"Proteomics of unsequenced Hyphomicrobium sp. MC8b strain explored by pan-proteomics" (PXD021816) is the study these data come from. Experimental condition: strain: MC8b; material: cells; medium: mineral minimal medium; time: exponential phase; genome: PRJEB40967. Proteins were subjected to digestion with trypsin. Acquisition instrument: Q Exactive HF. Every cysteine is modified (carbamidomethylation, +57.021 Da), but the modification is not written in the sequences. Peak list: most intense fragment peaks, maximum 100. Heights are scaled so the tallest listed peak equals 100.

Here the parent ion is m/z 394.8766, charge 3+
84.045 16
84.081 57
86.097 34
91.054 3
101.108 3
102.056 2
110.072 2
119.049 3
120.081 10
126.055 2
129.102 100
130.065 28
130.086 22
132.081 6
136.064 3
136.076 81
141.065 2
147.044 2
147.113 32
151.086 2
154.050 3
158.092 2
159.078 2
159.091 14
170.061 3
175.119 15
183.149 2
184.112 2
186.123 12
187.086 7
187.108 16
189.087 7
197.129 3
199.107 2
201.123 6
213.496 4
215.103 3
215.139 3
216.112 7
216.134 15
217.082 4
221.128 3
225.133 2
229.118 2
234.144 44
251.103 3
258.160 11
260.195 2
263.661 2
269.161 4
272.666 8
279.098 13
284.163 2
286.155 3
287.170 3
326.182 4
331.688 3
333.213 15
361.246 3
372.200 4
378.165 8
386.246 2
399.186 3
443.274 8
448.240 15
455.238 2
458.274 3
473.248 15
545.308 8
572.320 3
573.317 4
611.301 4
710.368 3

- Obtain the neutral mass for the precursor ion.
  It comes to 1181.608 Da, via (m/z − 1.00728) × 3.

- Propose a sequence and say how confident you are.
  TGKWVYDVSK
Conf.: 99%

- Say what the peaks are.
  129.10 y1-H2O, 136.08 imm Y, 84.08 imm K-NH3, 234.14 y2, 147.11 y1, 130.09 y1-NH3, 448.24 y4, 333.21 y3, 216.13 y2-H2O, 473.25 b4, 159.09 imm W, 378.17 int(VYD), 216.11 y4-NH3²⁺, 269.16 b3-H2O, 611.30 y5, 372.20 int(GKW), 101.11 imm K, 572.32 b5, 710.37 y6, 287.17 b3, 455.24 b4-H2O, 141.07 b2-H2O, 159.08 b2

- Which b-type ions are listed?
  b2, b3, b4 and b5.